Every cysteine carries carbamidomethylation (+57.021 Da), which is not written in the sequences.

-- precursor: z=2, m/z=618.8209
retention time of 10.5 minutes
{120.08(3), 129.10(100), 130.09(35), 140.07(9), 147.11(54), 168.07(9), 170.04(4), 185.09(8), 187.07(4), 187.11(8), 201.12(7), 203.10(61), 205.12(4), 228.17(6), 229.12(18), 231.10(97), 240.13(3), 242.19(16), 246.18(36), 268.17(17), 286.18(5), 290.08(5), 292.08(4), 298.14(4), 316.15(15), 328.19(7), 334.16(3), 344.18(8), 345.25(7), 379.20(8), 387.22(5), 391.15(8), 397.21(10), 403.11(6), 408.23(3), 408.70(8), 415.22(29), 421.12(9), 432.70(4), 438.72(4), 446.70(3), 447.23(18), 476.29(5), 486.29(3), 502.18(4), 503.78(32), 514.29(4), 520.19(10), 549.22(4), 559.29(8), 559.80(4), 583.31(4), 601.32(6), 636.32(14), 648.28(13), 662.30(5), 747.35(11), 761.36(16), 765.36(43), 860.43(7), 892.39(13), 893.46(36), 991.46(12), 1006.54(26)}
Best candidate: TELKECMVVK (confidence 99%)
Calculated mass: 1235.6254 Da | Intensity explained: 74% | Bonds covered: 8 of 9 | Source protein: Prolactin-inducible protein (PIP, P12273) | Position in protein: 60-69
Marked peaks:
ion	m/z
y1-H2O+	129.10
b2+	231.10
a2+	203.10
y1+	147.11
y6+	765.36
y2+	246.18
y7+	893.46
y1-NH3+	130.09
y8++	503.78
y8+	1006.54
y7++	447.23
LK internal	242.19
y5+	636.32
b7+	892.39
b8+	991.46
y6-H2O+	747.35
ECMV internal	520.19
ECM internal	421.12
y9-H2O++	559.29
b3+	344.18
CMV internal	391.15
y3+	345.25
b5+	601.32
ECM-H2O internal	403.11
y2-H2O+	228.17
EC internal	290.08
y4+	476.29
KECM internal	549.22
b5-H2O+	583.31
CM internal	292.08
y7-NH3++	438.72
b7++	446.70

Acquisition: Sample species: Homo sapiens. Experimental condition: material: sweat. Ions fragmented via HCD.